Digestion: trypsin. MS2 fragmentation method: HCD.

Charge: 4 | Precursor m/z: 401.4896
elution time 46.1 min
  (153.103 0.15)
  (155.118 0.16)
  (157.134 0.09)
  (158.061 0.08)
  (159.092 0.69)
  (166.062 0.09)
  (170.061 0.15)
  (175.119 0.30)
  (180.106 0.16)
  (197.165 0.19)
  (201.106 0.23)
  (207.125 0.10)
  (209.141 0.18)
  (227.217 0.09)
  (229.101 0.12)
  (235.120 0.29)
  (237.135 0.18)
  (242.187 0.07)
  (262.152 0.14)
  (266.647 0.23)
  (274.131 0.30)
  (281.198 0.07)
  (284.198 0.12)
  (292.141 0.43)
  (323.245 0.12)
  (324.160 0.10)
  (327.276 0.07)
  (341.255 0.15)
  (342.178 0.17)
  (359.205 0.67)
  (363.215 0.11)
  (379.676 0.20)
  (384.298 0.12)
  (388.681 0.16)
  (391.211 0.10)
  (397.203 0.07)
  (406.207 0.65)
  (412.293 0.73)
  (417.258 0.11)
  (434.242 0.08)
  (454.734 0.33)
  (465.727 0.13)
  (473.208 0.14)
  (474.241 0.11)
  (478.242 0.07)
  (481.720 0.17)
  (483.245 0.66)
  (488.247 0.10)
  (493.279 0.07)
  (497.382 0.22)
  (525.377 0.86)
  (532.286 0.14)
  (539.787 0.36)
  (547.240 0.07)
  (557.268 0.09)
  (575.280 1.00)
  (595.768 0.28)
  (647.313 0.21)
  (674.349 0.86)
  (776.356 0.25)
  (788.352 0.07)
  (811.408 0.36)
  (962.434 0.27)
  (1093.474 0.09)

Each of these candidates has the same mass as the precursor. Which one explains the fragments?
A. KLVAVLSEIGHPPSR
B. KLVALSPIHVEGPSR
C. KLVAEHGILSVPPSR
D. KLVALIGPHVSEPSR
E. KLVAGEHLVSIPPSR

D, sequence KLVALIGPHVSEPSR.

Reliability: 0.99
Annotated peaks:
mz,ion
175.119,y1+
180.106,y3++
207.125,internal-PH-CO
209.141,internal-HV-CO
235.120,internal-PH
237.135,internal-HV
242.187,b2+
262.152,y2+
284.198,internal-LVA
292.141,internal-GPH
323.245,b3-H2O+
341.255,b3+
342.178,y3-NH3+
359.205,y3+
384.298,a4+
391.211,internal-GPHV
397.203,y7-H2O++
406.207,y7++
412.293,b4+
454.734,y8++
474.241,y9-H2O++
483.245,y9++
488.247,y4+
497.382,a5+
525.377,b5+
539.787,y10++
557.268,y5-H2O+
575.280,y5+
674.349,y6+
811.408,y7+
Further peaks fit a co-eluting peptide: DGIKPMWEDDRNK (4+, m/z 401.69): y3+ 417.258, y4+ 532.286, y5+ 647.313, y6+ 776.356, y7+ 962.434, y8+ 1093.474